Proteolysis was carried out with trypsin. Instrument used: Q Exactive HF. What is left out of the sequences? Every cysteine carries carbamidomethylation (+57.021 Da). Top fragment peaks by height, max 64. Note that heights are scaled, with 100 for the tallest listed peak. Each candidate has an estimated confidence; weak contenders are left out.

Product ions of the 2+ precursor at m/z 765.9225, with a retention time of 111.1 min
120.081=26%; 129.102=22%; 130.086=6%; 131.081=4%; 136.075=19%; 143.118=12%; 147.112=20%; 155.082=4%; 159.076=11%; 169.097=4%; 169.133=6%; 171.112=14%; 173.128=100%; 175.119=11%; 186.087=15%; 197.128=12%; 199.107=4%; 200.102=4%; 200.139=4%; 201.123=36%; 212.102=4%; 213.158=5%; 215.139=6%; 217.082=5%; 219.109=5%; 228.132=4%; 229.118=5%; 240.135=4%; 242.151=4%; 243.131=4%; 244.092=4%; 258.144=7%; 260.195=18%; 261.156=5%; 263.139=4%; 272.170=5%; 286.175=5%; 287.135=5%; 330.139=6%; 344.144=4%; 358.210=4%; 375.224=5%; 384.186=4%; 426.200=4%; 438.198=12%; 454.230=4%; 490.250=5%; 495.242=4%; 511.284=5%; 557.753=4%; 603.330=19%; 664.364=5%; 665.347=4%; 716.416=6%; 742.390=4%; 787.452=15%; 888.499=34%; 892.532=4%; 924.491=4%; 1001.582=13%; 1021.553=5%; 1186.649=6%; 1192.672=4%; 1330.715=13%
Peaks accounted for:
* 147.112 = y1+ +K
* 260.195 = y2+ +I
* 375.224 = y3+ +D
* 490.250 = y4+ +D
* 603.330 = y5+ +L
* 716.416 = y6+ +I
* 787.452 = y7+ +A
* 888.499 = y8+ +T
* 1001.582 = y9+ +I
* 1330.715 = y13+
* 201.123 = b2+ +TV
* 258.144 = b3+ +G
* 129.102 = y1-H2O+
* 130.086 = y1-NH3+
* 240.135 = b3-H2O+
* 384.186 = b5-H2O+
* 173.128 = a2+
* 186.087 = int GQ
* 197.128 = int IT-H2O
* 215.139 = int IT
* 229.118 = int LD
* 242.151 = int QI
* 286.175 = int ITA
* 330.139 = int GSGQ
* 344.144 = int LDD
Leading candidate: TVGSGQITAILDDIK [almost certain, 99%]
Modified residues: none | Theoretical neutral mass: 1529.8301 Da | Matched intensity: 61% | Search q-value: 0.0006 | Measured neutral mass: 1529.830 Da | Residues the ladder does not order: T1-V2, S4-Q6